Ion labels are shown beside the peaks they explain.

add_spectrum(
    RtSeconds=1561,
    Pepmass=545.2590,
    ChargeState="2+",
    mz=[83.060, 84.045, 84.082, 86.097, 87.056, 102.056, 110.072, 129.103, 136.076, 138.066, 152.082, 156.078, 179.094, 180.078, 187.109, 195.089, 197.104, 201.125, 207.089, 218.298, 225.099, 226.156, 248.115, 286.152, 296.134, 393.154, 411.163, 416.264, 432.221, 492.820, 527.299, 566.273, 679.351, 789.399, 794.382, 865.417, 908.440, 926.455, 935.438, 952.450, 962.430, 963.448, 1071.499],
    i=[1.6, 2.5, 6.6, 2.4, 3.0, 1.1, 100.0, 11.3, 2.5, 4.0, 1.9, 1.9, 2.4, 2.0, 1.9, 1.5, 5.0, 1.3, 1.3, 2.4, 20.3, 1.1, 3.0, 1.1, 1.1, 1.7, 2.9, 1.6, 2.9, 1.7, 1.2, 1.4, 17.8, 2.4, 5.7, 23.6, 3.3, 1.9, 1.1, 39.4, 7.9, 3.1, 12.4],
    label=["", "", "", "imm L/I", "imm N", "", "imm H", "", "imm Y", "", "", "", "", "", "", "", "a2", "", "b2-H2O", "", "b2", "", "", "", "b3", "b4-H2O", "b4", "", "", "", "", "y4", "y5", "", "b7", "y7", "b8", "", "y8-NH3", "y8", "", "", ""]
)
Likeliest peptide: HSADLNRNY
P(correct): 0.99
Elemental formula: C45H68N16O16 | Precursor error: +3.2 ppm | Intensity explained: 74% | Cleavages seen: 7 of 8 | From protein: Tyrosine-protein phosphatase non-receptor type 12 (PTPN12, Q05209) | Taxon: Homo sapiens | Neutral mass: 1088.503 Da | Order not shown by the fragments: N6-R7

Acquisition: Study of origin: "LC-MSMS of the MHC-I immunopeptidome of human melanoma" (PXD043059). Source species: Homo sapiens. Conditions of this sample: extract: MHC class I immunoprecipitated peptides. No protease digestion was performed before the peptides were measured. Acquired on orbitrap.